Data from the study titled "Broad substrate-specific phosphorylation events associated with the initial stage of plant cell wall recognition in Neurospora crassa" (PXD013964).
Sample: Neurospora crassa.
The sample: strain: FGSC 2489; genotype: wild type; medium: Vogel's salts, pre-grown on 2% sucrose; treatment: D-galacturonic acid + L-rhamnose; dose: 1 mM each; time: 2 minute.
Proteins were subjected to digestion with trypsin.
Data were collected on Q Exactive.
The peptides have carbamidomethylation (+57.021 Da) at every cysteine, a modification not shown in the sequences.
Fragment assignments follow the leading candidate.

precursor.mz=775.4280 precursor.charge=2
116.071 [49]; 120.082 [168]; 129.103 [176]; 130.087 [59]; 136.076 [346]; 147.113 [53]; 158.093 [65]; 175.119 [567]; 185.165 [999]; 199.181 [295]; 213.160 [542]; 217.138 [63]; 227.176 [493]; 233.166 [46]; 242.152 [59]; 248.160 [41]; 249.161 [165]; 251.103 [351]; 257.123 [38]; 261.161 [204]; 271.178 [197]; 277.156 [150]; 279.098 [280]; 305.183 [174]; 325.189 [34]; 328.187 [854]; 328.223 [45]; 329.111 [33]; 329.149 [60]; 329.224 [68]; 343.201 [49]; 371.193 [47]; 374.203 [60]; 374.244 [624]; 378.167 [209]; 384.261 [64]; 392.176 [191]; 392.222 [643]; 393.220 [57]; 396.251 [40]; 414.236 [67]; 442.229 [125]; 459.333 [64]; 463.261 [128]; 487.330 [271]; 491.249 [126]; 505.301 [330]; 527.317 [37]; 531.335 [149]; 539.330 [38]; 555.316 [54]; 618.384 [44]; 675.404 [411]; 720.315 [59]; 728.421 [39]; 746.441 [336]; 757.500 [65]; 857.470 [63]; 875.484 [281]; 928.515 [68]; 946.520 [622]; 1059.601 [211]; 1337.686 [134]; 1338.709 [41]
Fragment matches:
ion	m/z
y1	147.11
y2	248.16
y3	305.18
y5	505.30
y6	618.38
y7	675.40
y8	746.44
y9	875.48
y10	946.52
y11	1059.60
y13	1337.69
b2	213.16
b3	328.19
b4	491.25
y1-H2O	129.10
y1-NH3	130.09
y4-H2O	374.20
y9-H2O	857.47
y10-H2O	928.52
a2	185.17
internal LI-CO	199.18
internal LI	227.18
internal AGL	242.15
internal YL-CO	249.16
internal DY-CO	251.10
internal YL	277.16
internal DY	279.10
internal EAGL	371.19
internal VDY	378.17
immonium Y	136.08
Proposed peptide: IVDYLAEAGLISGTK, probability 0.99
Elemental formula: C70H116N16O23 | Bonds covered: 12 of 14 | Precursor neutral mass: 1548.841 Da | Order taken from the database: I1-V2, I11-S12